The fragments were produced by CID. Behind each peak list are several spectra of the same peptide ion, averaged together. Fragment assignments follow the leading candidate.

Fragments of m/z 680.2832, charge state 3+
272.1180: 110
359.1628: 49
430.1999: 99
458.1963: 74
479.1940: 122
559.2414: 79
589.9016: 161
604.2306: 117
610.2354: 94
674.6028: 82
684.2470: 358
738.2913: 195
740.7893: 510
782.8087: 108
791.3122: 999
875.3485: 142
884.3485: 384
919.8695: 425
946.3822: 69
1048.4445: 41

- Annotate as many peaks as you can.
  y4+: 479.19
y5+ +M: 610.24
y6+ +Q: 738.29
y7+ +H: 875.35
y8+ +A: 946.38
y10++ +C(+57.02)T: 604.23
y11++ +C(+57.02): 684.25
y12++ +L: 740.79
y13++ +T: 791.31
y14++ +W: 884.35
y14+++: 589.90
y15++ +A: 919.87
b3+ +AEA: 272.12
b4+ +W: 458.20
b5+ +T: 559.24
a4+: 430.20
prec-NH3+++: 674.60
int. AWT: 359.16

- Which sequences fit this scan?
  {"AEAWTLC(+57.02)C(+57.02)TAHQMGSC(+57.02)R": "99%"}